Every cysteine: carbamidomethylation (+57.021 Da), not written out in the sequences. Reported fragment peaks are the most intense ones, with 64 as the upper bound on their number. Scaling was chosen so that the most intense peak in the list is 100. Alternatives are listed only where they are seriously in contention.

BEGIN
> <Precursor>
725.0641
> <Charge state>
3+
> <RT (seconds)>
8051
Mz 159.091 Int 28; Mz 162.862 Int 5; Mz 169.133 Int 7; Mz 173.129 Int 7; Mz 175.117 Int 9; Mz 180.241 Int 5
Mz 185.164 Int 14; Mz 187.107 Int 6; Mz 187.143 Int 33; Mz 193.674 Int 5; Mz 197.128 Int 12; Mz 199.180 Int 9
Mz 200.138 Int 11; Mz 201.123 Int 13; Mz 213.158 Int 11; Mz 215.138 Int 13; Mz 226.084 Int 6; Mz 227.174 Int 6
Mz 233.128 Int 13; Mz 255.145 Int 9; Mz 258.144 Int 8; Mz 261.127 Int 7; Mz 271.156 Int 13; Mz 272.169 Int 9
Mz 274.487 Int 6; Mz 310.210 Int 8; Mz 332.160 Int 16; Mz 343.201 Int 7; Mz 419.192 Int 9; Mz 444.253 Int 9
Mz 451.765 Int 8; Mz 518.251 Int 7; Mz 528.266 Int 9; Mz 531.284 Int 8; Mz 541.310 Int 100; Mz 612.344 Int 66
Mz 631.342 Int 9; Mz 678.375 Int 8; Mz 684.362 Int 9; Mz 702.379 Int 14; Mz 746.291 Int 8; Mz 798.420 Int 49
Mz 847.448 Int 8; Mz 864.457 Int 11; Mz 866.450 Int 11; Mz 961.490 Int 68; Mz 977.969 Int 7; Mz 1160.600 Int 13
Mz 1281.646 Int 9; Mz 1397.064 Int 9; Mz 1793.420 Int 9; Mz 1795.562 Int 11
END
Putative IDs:
1. IAPYASVIINGIYWAPTAPR: good, 90%
Chemical formula: C104H157N25O26
Precursor error: -1.2 ppm
Organism: Mytilus edulis
Observed mass: 2172.170 Da
Order not fixed by the main ion series: I1-V7, I8-I12
Ion assignments:
  159.09 imm(W)
  175.12 y_1
  185.16 int(VI-CO)
  187.11 int(SV)
  199.18 int(II-CO)
  213.16 int(VI)
  227.17 int(II)
  255.15 y_2-NH3
  258.14 int(ASV)
  271.16 y_5^2
  272.17 y_2
  332.16 int(APY)
  343.20 y_3
  419.19 int(PYAS)
  444.25 y_4
  541.31 y_5
  612.34 y_6
  631.34 int(PYASVI)
  684.36 b_7-H2O
  702.38 b_7
  798.42 y_7
  961.49 y_8

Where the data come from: Species of origin: Mytilus edulis. Recorded for this sample: material: digestive gland mitochondria; extract: phosphoprotein enrichment; treatment: normoxic control. Digestion protease: trypsin. MS instrument: Q Exactive.